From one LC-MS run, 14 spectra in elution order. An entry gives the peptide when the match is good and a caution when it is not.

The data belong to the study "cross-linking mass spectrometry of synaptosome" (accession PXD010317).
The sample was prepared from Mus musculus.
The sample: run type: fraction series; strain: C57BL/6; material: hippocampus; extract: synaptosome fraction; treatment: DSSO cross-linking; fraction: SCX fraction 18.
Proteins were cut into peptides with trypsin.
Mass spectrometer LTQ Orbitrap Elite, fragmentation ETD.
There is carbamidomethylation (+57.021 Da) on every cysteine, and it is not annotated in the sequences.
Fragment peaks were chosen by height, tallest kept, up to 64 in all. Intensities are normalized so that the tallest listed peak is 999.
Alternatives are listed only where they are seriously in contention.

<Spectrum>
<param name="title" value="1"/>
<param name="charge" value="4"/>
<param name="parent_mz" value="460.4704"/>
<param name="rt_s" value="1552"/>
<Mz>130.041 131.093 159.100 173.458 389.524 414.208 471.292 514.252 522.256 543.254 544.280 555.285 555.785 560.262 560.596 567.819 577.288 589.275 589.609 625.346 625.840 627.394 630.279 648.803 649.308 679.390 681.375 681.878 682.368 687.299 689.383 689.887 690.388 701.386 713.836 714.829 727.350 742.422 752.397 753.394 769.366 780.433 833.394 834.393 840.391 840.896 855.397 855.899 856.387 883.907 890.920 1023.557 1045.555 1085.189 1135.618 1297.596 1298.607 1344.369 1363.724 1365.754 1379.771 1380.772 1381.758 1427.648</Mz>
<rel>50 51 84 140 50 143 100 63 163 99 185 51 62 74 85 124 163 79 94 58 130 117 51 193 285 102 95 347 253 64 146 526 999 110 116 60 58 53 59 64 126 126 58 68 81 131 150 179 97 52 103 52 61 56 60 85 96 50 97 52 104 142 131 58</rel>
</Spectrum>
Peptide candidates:
* GSEPRDPGSPRGSEEPGK	very high, 99%
Matched intensity: 28%; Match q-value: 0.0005; Taxon: Mus musculus
Peak annotations: 131.093 -> z1; 414.208 -> z4; 543.254 -> z5; 630.279 -> z6; 687.299 -> z7; 514.252 -> z10^2+; 648.803 -> z13^2+; 560.262 -> z16^3+; 589.275 -> z17^3+; 544.280 -> c5; 577.288 -> c11^2+; 1297.596 -> c13; 649.308 -> c13^2+; 713.836 -> c14^2+; 855.397 -> c17^2+; 560.596 -> z16^3+ 13C; 589.609 -> z17^3+ 13C; 855.899 -> c17^2+ 13C; 1298.607 -> c13 13C

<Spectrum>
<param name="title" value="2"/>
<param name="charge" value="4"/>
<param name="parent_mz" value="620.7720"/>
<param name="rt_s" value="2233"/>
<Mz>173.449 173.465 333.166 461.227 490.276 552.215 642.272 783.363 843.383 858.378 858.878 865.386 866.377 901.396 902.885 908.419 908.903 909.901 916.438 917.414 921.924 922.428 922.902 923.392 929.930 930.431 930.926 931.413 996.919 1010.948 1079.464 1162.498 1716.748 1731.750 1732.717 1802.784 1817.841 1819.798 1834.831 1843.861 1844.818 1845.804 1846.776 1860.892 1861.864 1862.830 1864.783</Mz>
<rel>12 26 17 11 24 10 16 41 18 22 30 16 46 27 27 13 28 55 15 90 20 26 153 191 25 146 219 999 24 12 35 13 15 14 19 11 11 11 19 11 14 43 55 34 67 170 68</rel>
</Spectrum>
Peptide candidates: not identified

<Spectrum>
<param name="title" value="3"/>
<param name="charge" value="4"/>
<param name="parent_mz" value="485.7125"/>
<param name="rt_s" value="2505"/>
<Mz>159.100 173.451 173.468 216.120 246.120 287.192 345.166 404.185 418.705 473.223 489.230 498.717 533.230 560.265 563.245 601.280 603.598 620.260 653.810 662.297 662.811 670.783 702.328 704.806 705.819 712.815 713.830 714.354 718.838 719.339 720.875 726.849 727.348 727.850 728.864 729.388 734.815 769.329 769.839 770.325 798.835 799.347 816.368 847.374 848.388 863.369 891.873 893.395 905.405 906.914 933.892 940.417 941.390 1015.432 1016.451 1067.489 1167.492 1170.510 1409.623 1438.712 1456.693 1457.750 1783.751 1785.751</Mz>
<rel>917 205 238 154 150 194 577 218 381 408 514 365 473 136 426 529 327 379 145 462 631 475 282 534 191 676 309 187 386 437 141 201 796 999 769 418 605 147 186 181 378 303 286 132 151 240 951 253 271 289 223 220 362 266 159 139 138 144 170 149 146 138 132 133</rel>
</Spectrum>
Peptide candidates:
* DDRERFCENTQAGEGR	very high, 99%
Matched intensity: 44%; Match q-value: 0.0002; Taxon: Mus musculus
Peak annotations: 159.100 -> z1; 216.120 -> z2; 345.166 -> z3; 473.223 -> z5; 601.280 -> z6; 702.328 -> z7; 816.368 -> z8; 704.806 -> z12^2+; 769.329 -> z13^2+; 847.374 -> z14^2+; 603.598 -> z15^3+; 404.185 -> c3; 533.230 -> c4; 418.705 -> c6^2+; 498.717 -> c7^2+; 563.245 -> c8^2+; 620.260 -> c9^2+; 670.783 -> c10^2+; 734.815 -> c11^2+; 770.325 -> c12^2+; 798.835 -> c13^2+; 863.369 -> c14^2+; 891.873 -> c15^2+; 1409.623 -> z12+H

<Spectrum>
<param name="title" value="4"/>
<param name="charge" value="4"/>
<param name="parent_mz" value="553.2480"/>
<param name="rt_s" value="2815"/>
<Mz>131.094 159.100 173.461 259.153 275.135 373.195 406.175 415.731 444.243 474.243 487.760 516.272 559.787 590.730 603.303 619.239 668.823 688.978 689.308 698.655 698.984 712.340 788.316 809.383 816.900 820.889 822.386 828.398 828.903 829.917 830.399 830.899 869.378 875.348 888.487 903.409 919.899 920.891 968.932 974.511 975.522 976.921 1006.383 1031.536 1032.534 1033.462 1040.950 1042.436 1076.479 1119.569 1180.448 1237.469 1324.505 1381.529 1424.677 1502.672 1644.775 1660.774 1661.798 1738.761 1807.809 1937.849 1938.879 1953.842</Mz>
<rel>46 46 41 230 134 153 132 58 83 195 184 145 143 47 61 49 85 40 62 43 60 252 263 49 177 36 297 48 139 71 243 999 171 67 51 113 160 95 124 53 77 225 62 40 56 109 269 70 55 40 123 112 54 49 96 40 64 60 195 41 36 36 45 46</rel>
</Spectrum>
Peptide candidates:
* EQMMNHSMSSGSGSLRTNQK	very high, 99%
Matched intensity: 58%; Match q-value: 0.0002; Taxon: Mus musculus
Peak annotations: 131.094 -> z1; 259.153 -> z2; 373.195 -> z3; 474.243 -> z4; 415.731 -> z7^2+; 444.243 -> z8^2+; 974.511 -> z9; 487.760 -> z9^2+; 1031.536 -> z10; 516.272 -> z10^2+; 559.787 -> z11^2+; 603.303 -> z12^2+; 668.823 -> z13^2+; 712.340 -> z14^2+; 903.409 -> z17^2+; 968.932 -> z18^2+; 688.978 -> z19^3+; 275.135 -> c2; 406.175 -> c3; 788.316 -> c6; 875.348 -> c7; 1006.383 -> c8; 1180.448 -> c10; 590.730 -> c10^2+; 1237.469 -> c11; 619.239 -> c11^2+; 1324.505 -> c12; 1381.529 -> c13; 869.378 -> c16^2+; 919.899 -> c17^2+; 976.921 -> c18^2+; 1040.950 -> c19^2+; 888.487 -> z8+H; 975.522 -> z9+H; 1119.569 -> z11+H; 1424.677 -> z14+H; 1937.849 -> z18+H; 689.308 -> z19^3+ 13C

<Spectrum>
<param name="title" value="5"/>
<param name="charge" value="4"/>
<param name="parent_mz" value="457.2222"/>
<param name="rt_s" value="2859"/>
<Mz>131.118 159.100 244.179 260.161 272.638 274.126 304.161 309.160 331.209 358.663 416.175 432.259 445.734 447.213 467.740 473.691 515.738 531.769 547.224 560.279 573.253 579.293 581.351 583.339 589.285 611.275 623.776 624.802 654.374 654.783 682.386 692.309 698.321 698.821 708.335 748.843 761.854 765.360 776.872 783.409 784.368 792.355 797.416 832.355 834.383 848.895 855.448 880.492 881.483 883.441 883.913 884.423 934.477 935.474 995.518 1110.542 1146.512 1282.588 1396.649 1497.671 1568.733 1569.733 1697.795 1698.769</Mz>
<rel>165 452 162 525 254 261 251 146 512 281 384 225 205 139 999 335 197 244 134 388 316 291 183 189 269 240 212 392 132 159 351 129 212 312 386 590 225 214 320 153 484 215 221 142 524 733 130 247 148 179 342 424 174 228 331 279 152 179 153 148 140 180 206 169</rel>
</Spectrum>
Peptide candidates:
* LEAIHTDHQGEM(ox)TSLK	very high, 99%
Matched intensity: 52%; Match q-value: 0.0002; Taxon: Mus musculus
Peak annotations: 244.179 -> z2; 331.209 -> z3; 432.259 -> z4; 579.293 -> z5; 708.335 -> z6; 765.360 -> z7; 447.213 -> z8^2+; 515.738 -> z9^2+; 573.253 -> z10^2+; 623.776 -> z11^2+; 692.309 -> z12^2+; 784.368 -> z14^2+; 131.118 -> c1; 260.161 -> c2; 682.386 -> c6; 797.416 -> c7; 934.477 -> c8; 467.740 -> c8^2+; 531.769 -> c9^2+; 560.279 -> c10^2+; 624.802 -> c11^2+; 698.321 -> c12^2+; 748.843 -> c13^2+; 792.355 -> c14^2+; 848.895 -> c15^2+; 1146.512 -> z10+H; 1568.733 -> z14+H; 698.821 -> c12^2+ 13C; 1569.733 -> z14+H 13C

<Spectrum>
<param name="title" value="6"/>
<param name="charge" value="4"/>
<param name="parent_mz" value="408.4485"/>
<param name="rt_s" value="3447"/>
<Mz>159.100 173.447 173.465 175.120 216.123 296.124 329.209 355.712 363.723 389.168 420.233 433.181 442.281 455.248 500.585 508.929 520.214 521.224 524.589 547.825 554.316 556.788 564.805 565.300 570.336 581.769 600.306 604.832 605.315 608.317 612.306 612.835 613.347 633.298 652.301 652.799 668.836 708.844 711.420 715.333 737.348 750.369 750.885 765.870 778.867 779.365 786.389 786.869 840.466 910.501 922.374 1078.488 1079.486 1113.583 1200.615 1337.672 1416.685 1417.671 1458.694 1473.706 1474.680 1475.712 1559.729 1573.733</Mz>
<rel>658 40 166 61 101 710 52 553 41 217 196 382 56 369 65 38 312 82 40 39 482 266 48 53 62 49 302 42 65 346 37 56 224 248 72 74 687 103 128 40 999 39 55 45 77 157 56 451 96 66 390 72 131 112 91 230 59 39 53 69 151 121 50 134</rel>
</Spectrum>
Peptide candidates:
* DYHSLCERQPIGR	very high, 99%
Matched intensity: 67%; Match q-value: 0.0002; Taxon: Mus musculus
Peak annotations: 175.120 -> y1; 570.336 -> y5; 159.100 -> z1; 216.123 -> z2; 329.209 -> z3; 554.316 -> z5; 355.712 -> z6^2+; 420.233 -> z7^2+; 556.788 -> z9^2+; 600.306 -> z10^2+; 668.836 -> z11^2+; 750.369 -> z12^2+; 500.585 -> z12^3+; 296.124 -> c2; 433.181 -> c3; 520.214 -> c4; 633.298 -> c5; 922.374 -> c7; 1078.488 -> c8; 652.301 -> c10^2+; 1416.685 -> c11; 708.844 -> c11^2+; 1473.706 -> c12; 737.348 -> c12^2+; 840.466 -> z7+H; 1113.583 -> z9+H; 1200.615 -> z10+H; 1337.672 -> z11+H; 652.799 -> c10^2+ 13C

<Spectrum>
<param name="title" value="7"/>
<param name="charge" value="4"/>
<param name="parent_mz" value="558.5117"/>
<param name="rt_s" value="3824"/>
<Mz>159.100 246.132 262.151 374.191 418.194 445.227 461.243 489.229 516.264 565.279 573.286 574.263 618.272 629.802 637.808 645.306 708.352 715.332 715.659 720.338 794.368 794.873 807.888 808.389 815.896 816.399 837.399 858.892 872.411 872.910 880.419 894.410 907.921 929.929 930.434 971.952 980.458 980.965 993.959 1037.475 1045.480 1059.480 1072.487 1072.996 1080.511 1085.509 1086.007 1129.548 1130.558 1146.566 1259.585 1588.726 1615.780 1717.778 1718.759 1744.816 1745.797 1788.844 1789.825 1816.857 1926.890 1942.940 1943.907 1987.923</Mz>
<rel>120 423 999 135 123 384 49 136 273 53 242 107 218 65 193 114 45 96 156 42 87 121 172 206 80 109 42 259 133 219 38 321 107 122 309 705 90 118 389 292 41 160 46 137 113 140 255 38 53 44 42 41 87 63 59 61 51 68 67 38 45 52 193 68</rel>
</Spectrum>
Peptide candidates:
* AAEEAEEAREQAEREAAQSR	very high, 99%
Matched intensity: 63%; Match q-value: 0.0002; Taxon: Mus musculus
Peak annotations: 262.151 -> y2; 461.243 -> y4; 159.100 -> z1; 246.132 -> z2; 374.191 -> z3; 445.227 -> z4; 516.264 -> z5; 645.306 -> z6; 1129.548 -> z10; 565.279 -> z10^2+; 629.802 -> z11^2+; 807.888 -> z14^2+; 872.411 -> z15^2+; 907.921 -> z16^2+; 1943.907 -> z17; 1072.487 -> z19^2+; 715.332 -> z19^3+; 418.194 -> c4; 489.229 -> c5; 618.272 -> c6; 794.368 -> c14^2+; 858.892 -> c15^2+; 894.410 -> c16^2+; 929.929 -> c17^2+; 993.959 -> c18^2+; 1037.475 -> c19^2+; 1130.558 -> z10+H; 1615.780 -> z14+H; 1744.816 -> z15+H; 715.659 -> z19^3+ 13C; 794.873 -> c14^2+ 13C; 808.389 -> z14^2+ 13C; 872.910 -> z15^2+ 13C

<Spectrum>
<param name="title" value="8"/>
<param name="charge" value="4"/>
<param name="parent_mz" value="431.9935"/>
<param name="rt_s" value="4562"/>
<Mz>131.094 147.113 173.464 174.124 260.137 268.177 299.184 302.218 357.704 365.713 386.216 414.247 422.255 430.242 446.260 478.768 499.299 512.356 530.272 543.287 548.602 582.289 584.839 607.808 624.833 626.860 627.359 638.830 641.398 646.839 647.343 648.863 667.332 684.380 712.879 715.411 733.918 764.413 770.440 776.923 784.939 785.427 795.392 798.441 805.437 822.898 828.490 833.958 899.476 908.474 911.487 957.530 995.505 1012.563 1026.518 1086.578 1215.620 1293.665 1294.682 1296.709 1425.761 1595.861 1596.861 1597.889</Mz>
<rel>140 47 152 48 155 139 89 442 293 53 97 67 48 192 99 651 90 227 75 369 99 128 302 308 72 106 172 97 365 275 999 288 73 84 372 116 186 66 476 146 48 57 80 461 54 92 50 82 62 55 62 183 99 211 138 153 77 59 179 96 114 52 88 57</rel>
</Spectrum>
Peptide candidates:
* VGKIPEEEIRQAVEK	very high, 99%
Matched intensity: 64%; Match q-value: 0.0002; Taxon: Mus musculus
Peak annotations: 147.113 -> y1; 446.260 -> y4; 131.094 -> z1; 260.137 -> z2; 430.242 -> z4; 357.704 -> z6^2+; 414.247 -> z7^2+; 478.768 -> z8^2+; 543.287 -> z9^2+; 607.808 -> z10^2+; 712.879 -> z12^2+; 776.923 -> z13^2+; 805.437 -> z14^2+; 174.124 -> c2; 302.218 -> c3; 512.356 -> c5; 641.398 -> c6; 770.440 -> c7; 899.476 -> c8; 1012.563 -> c9; 584.839 -> c10^2+; 648.863 -> c11^2+; 684.380 -> c12^2+; 733.918 -> c13^2+; 1595.861 -> c14; 798.441 -> c14^2+; 715.411 -> z6+H; 828.490 -> z7+H; 957.530 -> z8+H; 1086.578 -> z9+H; 1215.620 -> z10+H; 1425.761 -> z12+H; 1596.861 -> c14 13C

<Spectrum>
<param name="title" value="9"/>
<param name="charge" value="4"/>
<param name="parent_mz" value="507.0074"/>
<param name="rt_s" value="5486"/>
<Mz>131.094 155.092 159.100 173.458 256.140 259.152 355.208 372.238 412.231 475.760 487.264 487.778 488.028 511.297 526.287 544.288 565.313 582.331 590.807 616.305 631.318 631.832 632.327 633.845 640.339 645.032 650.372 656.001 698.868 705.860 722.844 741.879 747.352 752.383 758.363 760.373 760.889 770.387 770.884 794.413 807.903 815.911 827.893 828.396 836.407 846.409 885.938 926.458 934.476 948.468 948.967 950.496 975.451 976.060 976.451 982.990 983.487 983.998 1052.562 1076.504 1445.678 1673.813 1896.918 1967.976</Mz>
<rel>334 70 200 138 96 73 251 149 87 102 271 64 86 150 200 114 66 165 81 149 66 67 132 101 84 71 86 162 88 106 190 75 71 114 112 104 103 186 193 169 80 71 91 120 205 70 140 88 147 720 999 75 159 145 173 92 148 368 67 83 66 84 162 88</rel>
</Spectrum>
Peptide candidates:
* HTVGVADPRTEVMEDLQK	very high, 99%
Matched intensity: 65%; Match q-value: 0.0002; Taxon: Mus musculus
Peak annotations: 632.327 -> y5; 131.094 -> z1; 259.152 -> z2; 372.238 -> z3; 487.264 -> z4; 616.305 -> z5; 747.352 -> z6; 846.409 -> z7; 975.451 -> z8; 1076.504 -> z9; 722.844 -> z12^2+; 758.363 -> z13^2+; 807.903 -> z14^2+; 836.407 -> z15^2+; 885.938 -> z16^2+; 155.092 -> c1; 256.140 -> c2; 355.208 -> c3; 412.231 -> c4; 511.297 -> c5; 582.331 -> c6; 794.413 -> c8; 475.760 -> c9^2+; 526.287 -> c10^2+; 590.807 -> c11^2+; 640.339 -> c12^2+; 705.860 -> c13^2+; 770.387 -> c14^2+; 827.893 -> c15^2+; 948.468 -> c17^2+; 770.884 -> c14^2+ 13C; 828.396 -> c15^2+ 13C; 948.967 -> c17^2+ 13C; 976.451 -> z8 13C

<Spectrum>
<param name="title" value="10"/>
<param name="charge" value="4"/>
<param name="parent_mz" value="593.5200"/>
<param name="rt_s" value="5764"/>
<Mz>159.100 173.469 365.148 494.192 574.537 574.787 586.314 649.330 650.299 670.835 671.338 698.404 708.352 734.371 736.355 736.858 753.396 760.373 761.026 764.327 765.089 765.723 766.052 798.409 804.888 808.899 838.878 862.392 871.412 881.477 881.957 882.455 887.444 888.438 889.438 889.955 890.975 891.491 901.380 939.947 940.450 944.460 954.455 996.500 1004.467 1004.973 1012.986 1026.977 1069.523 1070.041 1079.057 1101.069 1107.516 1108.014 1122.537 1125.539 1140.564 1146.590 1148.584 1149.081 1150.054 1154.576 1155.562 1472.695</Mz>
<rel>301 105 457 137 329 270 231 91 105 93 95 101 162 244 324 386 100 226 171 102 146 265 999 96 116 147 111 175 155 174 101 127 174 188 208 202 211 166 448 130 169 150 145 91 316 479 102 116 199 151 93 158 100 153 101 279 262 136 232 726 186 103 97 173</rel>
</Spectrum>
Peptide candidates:
* AM(ox)EEGVNHMWTVSAFQQHPR	high, 90%
Matched intensity: 33%; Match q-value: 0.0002; Taxon: Mus musculus
Peak annotations: 159.100 -> z1; 649.330 -> z5; 954.455 -> z8; 1154.576 -> z10; 670.835 -> z11^2+; 736.355 -> z12^2+; 804.888 -> z13^2+; 939.947 -> z16^2+; 1004.467 -> z17^2+; 365.148 -> c3; 494.192 -> c4; 764.327 -> c7; 901.380 -> c8; 862.392 -> c15^2+; 1107.516 -> c19^2+; 671.338 -> z11^2+ 13C; 736.858 -> z12^2+ 13C; 940.450 -> z16^2+ 13C; 1004.973 -> z17^2+ 13C; 1108.014 -> c19^2+ 13C

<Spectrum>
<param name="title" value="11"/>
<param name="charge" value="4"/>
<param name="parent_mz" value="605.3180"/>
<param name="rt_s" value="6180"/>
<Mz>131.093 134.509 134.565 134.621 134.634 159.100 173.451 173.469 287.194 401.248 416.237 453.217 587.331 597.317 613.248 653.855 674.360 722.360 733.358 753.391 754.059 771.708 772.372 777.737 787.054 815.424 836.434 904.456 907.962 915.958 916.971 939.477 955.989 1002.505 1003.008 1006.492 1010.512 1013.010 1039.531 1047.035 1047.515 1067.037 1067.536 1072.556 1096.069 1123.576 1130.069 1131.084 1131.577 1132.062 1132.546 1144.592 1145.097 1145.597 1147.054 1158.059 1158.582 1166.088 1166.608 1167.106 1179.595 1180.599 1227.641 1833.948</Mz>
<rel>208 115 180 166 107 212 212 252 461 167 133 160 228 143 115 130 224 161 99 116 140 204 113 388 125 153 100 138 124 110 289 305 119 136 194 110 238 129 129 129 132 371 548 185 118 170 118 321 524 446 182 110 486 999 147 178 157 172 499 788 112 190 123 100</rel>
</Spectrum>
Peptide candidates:
* AAAIGWMPVASGPMPAPPRQERK	very high, 99%
Matched intensity: 43%; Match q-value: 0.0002; Taxon: Mus musculus
Peak annotations: 131.093 -> z1; 287.194 -> z2; 416.237 -> z3; 597.317 -> z10^2+; 674.360 -> z12^2+; 753.391 -> z14^2+; 916.971 -> z17^2+; 754.059 -> z21^3+; 1166.088 -> z22^2+; 777.737 -> z22^3+; 401.248 -> c5; 587.331 -> c6; 815.424 -> c8; 1072.556 -> c11; 1002.505 -> c20^2+; 1067.037 -> c21^2+; 1145.097 -> c22^2+; 1833.948 -> z17+H; 159.100 -> c2-H; 1003.008 -> c20^2+ 13C; 1067.536 -> c21^2+ 13C; 1145.597 -> c22^2+ 13C

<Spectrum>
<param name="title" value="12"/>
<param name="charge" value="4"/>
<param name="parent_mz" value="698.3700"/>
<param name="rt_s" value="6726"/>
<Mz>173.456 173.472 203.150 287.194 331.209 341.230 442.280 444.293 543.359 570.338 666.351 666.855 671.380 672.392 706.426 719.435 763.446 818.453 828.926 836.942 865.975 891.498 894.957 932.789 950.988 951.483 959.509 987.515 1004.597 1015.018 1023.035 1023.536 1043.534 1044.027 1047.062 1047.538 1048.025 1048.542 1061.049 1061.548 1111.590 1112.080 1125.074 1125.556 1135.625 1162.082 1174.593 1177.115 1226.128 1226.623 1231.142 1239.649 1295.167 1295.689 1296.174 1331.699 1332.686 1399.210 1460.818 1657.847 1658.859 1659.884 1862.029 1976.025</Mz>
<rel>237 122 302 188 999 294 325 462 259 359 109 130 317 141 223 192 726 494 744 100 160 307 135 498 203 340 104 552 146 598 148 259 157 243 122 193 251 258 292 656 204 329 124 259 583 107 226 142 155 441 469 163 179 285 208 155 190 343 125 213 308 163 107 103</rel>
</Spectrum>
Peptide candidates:
* KGQLVYGQLMEPVNRENFTQTLPK	very high, 99%
Matched intensity: 71%; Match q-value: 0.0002; Taxon: Mus musculus
Peak annotations: 341.230 -> z3; 442.280 -> z4; 570.338 -> z5; 671.380 -> z6; 818.453 -> z7; 1061.548 -> z9; 1331.699 -> z11; 666.351 -> z11^2+; 828.926 -> z14^2+; 950.988 -> z16^2+; 1015.018 -> z17^2+; 1043.534 -> z18^2+; 1125.074 -> z19^2+; 1174.593 -> z20^2+; 1231.142 -> z21^2+; 1295.167 -> z22^2+; 203.150 -> c2; 331.209 -> c3; 444.293 -> c4; 543.359 -> c5; 706.426 -> c6; 763.446 -> c7; 891.498 -> c8; 1004.597 -> c9; 1135.625 -> c10; 865.975 -> c15^2+; 987.515 -> c17^2+; 1061.049 -> c18^2+; 1111.590 -> c19^2+; 1226.128 -> c21^2+; 672.392 -> z6+H; 1332.686 -> z11+H; 1657.847 -> z14+H; 666.855 -> z11^2+ 13C; 951.483 -> z16^2+ 13C; 1044.027 -> z18^2+ 13C; 1226.623 -> c21^2+ 13C; 1658.859 -> z14+H 13C

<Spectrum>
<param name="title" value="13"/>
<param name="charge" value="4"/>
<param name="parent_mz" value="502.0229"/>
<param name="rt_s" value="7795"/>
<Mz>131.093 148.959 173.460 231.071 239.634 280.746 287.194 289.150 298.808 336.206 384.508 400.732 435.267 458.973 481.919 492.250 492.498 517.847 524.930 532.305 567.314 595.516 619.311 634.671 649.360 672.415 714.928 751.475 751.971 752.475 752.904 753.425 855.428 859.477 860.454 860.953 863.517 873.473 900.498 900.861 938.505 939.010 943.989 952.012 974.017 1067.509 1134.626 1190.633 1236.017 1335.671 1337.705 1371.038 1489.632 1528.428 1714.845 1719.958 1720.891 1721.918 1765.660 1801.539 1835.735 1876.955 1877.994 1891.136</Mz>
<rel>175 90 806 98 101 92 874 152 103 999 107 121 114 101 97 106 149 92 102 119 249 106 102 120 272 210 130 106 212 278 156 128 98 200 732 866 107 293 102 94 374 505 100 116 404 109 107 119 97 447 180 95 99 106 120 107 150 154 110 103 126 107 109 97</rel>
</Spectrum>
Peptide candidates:
* SSPDLTGVVAVYEDLRRK	high, 90%
Matched intensity: 49%; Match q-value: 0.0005; Taxon: Mus musculus
Peak annotations: 131.093 -> z1; 287.194 -> z2; 336.206 -> z5^2+; 400.732 -> z6^2+; 567.314 -> z9^2+; 859.477 -> z15^2+; 634.671 -> z17^3+; 289.150 -> c3; 873.473 -> c9; 1335.671 -> c13; 860.454 -> c16^2+; 938.505 -> c17^2+; 672.415 -> z5+H; 1134.626 -> z9+H; 860.953 -> c16^2+ 13C; 939.010 -> c17^2+ 13C

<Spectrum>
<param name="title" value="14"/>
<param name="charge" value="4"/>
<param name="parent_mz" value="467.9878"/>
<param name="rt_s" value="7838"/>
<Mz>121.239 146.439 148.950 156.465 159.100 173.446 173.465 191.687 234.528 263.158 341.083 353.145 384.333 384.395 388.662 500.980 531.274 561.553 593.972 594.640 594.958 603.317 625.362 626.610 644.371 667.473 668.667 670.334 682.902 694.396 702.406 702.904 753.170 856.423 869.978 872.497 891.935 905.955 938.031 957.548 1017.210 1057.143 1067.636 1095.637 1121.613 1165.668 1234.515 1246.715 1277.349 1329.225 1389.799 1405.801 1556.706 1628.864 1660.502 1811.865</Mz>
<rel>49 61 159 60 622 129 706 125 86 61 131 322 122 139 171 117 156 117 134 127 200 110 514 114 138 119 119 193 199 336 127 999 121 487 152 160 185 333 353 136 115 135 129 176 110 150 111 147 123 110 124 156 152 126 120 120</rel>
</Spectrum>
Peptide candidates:
* ADVVELLLSHADCDRR	high, 90%
Matched intensity: 23%; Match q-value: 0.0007; Taxon: Mus musculus
Peak annotations: 159.100 -> z1; 353.145 -> z5^2+; 388.662 -> z6^2+; 670.334 -> z11^2+; 594.640 -> z15^3+; 531.274 -> c5; 644.371 -> c6; 957.548 -> c9; 1165.668 -> c11; 856.423 -> c15^2+